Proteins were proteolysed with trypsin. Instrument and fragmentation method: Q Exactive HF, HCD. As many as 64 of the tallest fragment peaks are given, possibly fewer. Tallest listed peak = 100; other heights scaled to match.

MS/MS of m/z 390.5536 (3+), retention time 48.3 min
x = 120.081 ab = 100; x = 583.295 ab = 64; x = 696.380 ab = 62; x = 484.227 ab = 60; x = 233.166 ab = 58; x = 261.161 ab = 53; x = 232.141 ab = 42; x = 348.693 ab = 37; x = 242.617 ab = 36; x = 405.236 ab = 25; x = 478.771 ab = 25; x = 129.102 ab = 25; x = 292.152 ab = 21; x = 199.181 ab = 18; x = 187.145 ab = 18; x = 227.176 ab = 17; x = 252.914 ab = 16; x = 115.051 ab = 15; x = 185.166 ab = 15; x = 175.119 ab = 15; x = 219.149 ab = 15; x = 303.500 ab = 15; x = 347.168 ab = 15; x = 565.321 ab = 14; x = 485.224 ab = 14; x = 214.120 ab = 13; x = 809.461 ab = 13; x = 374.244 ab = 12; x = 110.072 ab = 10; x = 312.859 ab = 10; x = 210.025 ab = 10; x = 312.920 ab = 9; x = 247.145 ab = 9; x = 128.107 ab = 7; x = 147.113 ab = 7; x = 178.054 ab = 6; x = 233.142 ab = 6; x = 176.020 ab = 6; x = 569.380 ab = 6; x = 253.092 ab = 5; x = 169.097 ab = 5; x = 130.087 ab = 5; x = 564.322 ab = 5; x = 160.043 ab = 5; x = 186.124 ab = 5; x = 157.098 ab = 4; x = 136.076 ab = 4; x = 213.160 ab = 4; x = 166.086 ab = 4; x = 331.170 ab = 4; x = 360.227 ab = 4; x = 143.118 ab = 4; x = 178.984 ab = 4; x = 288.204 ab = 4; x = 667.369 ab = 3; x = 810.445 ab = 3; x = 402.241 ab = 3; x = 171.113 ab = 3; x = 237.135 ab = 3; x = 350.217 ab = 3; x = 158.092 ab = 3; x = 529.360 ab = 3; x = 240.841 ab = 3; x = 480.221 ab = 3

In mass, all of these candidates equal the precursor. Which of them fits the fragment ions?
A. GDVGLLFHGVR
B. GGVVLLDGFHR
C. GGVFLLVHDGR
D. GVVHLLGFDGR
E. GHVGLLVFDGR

C
Matched b and y ions stand at 1 for A, 4 for B, 14 for C, 4 for D and 3 for E.

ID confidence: 99%
Ion assignments: 120.081 (imm. F), 583.295 (y5), 696.380 (y6), 484.227 (y4), 233.166 (int. FL-28), 261.161 (int. FL), 232.141 (y2), 348.693 (y6^2), 242.617 (y4^2), 405.236 (y7^2), 478.771 (y8^2), 129.102 (int. GV-28), 292.152 (y5^2), 199.181 (int. LL-28), 227.176 (int. LL), 115.051 (b2), 185.166 (int. LV-28), 175.119 (y1), 219.149 (int. VF-28), 347.168 (y3), 214.120 (b3), 809.461 (y7), 374.244 (int. FLL), 110.072 (imm. H), 247.145 (int. VF), 253.092 (int. HD), 186.124 (a3), 157.098 (int. GV), 213.160 (int. LV), 360.227 (int. VFL), 237.135 (int. VH), 350.217 (int. LVH), 158.092 (y1-17)